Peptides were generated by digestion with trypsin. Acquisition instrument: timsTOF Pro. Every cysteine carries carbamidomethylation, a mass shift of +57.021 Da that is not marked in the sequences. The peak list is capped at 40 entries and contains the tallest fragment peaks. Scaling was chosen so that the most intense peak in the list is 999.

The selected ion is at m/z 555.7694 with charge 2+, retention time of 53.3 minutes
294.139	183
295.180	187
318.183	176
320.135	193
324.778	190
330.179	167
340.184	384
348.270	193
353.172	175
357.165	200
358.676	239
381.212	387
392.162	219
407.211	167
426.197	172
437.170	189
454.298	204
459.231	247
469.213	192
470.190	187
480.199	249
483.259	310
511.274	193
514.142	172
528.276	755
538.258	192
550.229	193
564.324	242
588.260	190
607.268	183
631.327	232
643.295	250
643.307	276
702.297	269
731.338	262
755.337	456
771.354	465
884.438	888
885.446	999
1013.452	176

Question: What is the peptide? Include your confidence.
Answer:
  PELQDFSFK (secure)

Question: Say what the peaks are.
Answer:
885.446  y7 isotope
884.438  y7
528.276  y4
771.354  y6
381.212  y3
340.184  b3
643.307  y5